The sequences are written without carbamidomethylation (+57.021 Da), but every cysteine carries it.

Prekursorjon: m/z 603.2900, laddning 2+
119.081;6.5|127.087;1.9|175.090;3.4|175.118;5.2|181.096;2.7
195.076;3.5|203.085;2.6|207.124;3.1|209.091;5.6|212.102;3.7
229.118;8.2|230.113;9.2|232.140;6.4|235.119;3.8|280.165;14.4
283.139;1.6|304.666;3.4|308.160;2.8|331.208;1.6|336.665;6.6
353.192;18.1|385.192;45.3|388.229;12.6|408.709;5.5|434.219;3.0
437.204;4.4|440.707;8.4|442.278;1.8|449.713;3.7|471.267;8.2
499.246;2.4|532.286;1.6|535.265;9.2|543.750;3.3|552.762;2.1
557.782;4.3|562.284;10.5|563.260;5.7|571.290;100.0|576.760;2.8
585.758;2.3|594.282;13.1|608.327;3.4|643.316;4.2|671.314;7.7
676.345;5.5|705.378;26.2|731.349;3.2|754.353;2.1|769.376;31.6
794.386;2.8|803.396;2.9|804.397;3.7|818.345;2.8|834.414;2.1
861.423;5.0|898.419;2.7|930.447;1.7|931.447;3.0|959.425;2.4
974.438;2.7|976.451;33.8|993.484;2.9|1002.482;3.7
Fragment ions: 175.118 [y1]; 181.096 [a2]; 209.091 [b2]; 232.140 [y2]; 280.165 [a3]; 304.666 [y6-CH4SO^2+]; 308.160 [b3]; 331.208 [y3]; 336.665 [y6^2+]; 353.192 [y7-CH4SO^2+]; 385.192 [y7^2+]; 388.229 [y4]; 437.204 [b4]; 440.707 [y8-H2O^2+]; 449.713 [y8^2+]; 471.267 [y5-CH4SO]; 499.246 [y9^2+]; 535.265 [y5]; 571.290 [precursor-CH4SO^2+]; 594.282 [precursor-H2O^2+]; 608.327 [y6-CH4SO]; 643.316 [a6]; 671.314 [b6]; 705.378 [y7-CH4SO]; 754.353 [b7-CH4SO]; 769.376 [y7]; 818.345 [b7]; 834.414 [y8-CH4SO]; 898.419 [y8]; 974.438 [b9]
Sequence: [Gln->pyro-Glu]-QPVEPHM[Oxidation]GVGR [near certain, 99%]
Modified residues: cyclisation to pyroglutamate on the N-terminus and oxidation on M7 | Elemental formula: C51H80N16O16S | Calculated mass: 1204.5659 Da | Bond coverage: 9 of 10 | Measured neutral mass: 1204.565 Da | Order not shown by the fragments: Q1-P2

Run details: Peptides were fragmented with HCD and the spectra were recorded on Orbitrap Fusion ETD. Origin: chemical peptide synthesis.